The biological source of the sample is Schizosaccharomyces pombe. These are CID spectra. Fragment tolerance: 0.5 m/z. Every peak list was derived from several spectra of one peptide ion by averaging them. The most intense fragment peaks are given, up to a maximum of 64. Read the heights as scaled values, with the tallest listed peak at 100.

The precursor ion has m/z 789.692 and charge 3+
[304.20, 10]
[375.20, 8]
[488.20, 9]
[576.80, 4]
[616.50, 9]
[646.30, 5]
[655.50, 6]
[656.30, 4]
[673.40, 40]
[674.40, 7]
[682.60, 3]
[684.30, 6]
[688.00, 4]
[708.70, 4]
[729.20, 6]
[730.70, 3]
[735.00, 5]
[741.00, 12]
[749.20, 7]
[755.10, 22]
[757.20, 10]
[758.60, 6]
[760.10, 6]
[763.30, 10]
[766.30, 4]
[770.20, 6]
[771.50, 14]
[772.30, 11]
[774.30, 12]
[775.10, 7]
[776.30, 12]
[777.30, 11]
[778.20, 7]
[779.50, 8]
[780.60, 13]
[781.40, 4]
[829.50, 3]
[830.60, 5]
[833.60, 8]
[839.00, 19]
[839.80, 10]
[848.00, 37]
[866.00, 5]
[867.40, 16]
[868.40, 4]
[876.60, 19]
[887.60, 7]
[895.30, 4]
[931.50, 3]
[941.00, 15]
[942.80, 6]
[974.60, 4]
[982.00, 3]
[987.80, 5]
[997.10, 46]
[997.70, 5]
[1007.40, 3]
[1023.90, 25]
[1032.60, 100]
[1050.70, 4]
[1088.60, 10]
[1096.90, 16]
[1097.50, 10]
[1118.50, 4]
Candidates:
1. NQEC[Carbamidomethyl]HAGC[Carbamidomethyl]AAAFYTLGQIAER: 90%
Mods: carbamidomethylation on C4 and carbamidomethylation on C8; Chemical formula: C99H151N31O33S2; Share of listed intensity explained: 50%; Bond coverage: 8 of 20; Source protein: TPR repeat-containing protein P27G11.02 (SPAP27G11.02, Q9P7N6)
Marked peaks: 1032.60 -> b19++, 997.10 -> b18++, 673.40 -> y6, 848.00 -> b15++, 839.00 -> b15-H2O++, 876.60 -> b16++, 1096.90 -> b20++, 867.40 -> b16-H2O++, 741.00 -> b13++, 304.20 -> y2, 488.20 -> y4, 616.50 -> y5, 375.20 -> y3, 887.60 -> y8, 674.40 -> y6 isotope, 1050.70 -> y9